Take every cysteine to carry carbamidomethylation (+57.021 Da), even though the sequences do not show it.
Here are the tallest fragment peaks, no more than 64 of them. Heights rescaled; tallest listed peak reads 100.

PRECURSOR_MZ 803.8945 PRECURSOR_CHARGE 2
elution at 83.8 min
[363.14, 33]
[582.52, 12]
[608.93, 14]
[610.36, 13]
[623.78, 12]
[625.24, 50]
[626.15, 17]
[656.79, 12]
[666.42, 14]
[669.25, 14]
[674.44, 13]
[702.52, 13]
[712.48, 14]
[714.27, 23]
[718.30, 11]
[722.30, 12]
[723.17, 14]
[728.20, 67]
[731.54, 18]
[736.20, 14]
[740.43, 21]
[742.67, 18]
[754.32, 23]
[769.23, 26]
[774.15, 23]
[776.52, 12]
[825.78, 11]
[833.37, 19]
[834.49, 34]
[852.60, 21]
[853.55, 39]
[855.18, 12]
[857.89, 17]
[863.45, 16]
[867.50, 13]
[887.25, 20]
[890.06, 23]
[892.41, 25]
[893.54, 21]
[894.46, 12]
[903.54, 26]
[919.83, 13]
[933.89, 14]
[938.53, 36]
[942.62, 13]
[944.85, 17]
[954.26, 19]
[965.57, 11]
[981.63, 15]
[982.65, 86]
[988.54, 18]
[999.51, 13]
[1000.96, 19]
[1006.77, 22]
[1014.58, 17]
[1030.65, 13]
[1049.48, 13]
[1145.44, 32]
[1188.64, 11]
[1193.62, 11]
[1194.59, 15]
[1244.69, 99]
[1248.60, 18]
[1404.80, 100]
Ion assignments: 363.14 (y3+); 625.24 (y5+); 754.32 (y6+); 867.50 (y7+); 938.53 (y8+); 669.25 (b6+); 740.43 (b7+); 853.55 (b8+); 982.65 (b9+); 1244.69 (b11+); 1404.80 (b12+); 1049.48 (y9-NH3+); 965.57 (b9-NH3+); 712.48 (a7+); 626.15 (y5+ iso1)
First choice: LLQEGQALEYVCPS
ID confidence: firm
Could also be: n/a
PTMs: only the fixed ones; Elemental formula: C70H111N17O24S; Theoretical neutral mass: 1605.7709 Da; Precursor error: +2.2 ppm; Species: Homo sapiens; Order not fixed by the main ion series: L1-Q6, Y10-V11, P13-S14

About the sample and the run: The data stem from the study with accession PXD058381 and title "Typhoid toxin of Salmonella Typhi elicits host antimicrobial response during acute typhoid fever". Origin (species): Homo sapiens. Conditions of this sample: material: blood plasma, immunodepleted of 14 abundant proteins. Protease used: trypsin. Fragmentation was carried out by CID, with LTQ Orbitrap Elite as the instrument. The fragment scans are low resolution (about ±0.5 m/z).